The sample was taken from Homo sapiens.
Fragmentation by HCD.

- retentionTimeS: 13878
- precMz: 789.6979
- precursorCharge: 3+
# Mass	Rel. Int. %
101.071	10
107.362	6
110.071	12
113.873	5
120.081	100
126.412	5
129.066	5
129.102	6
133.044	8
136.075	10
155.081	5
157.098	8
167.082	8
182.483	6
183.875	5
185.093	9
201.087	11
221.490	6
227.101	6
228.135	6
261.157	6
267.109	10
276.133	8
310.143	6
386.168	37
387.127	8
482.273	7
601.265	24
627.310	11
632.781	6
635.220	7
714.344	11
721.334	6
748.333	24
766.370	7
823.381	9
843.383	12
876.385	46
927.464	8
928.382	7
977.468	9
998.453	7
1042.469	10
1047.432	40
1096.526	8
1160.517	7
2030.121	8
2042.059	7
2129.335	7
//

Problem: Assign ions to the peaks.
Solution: 386.168: y(3) +HET | 627.310: y(6) +AGI | 714.344: y(7) +S | 843.383: y(8) +E | 1047.432: y(10) +GM[Oxidation] | 1160.517: y(11) +I | 387.127: b(3) +C[Carbamidomethyl]PE | 601.265: b(5) +TL | 748.333: b(6) +F | 876.385: b(7) +Q | 1096.526: y(11)-CH4SO | 1042.469: b(9)-H2O | 133.044: a(1) | 129.066: internal AG | 157.098: internal PS-CO | 167.082: internal PS-H2O | 185.093: internal PS | 227.101: internal PE | 261.157: internal LF | 267.109: internal HE | 276.133: internal FQ | 101.071: Q immonium | 110.071: H immonium | 120.081: F immonium

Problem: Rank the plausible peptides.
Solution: C[Carbamidomethyl]PETLFQPSFIGM[Oxidation]ESAGIHET
Certainty: very strong, 99%

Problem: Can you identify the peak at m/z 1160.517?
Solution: That peak, m/z 1160.517, is y(11): the last 11 residues (IGMESAGIHET), charge 1+.

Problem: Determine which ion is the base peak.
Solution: You are looking at F immonium at m/z 120.081, which corresponds to the immonium ion of phenylalanine.

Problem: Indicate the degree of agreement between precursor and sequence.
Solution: Using the theoretical m/z of 789.6926, one obtains an error of +6.7 ppm.

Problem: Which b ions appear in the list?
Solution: b3, b5, b6 and b7.